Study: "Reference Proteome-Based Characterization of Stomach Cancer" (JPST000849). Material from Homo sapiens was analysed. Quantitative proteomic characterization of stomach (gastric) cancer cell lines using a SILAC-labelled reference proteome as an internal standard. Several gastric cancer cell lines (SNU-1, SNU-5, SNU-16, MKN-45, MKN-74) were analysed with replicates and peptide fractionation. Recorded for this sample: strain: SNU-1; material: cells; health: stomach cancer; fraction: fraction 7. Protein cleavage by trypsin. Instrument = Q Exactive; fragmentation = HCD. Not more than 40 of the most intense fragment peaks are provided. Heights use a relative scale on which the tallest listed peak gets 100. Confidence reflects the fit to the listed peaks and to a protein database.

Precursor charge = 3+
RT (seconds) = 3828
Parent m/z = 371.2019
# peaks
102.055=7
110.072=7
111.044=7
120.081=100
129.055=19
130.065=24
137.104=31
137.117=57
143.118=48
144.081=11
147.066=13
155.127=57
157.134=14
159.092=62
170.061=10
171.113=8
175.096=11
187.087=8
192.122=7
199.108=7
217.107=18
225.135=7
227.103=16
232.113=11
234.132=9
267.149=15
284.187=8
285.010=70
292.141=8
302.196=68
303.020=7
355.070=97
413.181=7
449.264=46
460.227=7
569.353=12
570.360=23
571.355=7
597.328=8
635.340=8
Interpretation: NK[Label:13C(6)15N(2)]PEWFFK[Label:13C(6)15N(2)] (very strong, 98%)
PTMs: a heavy SILAC label on K2 and a heavy SILAC label on K8
Monoisotopic mass: 1110.5833 Da
Error: +0.5 ppm
Backbone bonds with an ion: 4 of 7
Protein's organism: Homo sapiens
Precursor neutral mass: 1110.584 Da
Peak annotations:
102.055,immonium E
120.081,immonium F
137.117,y1-H2O
155.127,y1
159.092,immonium W
225.135,y3^2
234.132,b2-NH3
284.187,y2-H2O
302.196,y2
413.181,PEW internal
449.264,y3
460.227,b4-NH3
635.340,y4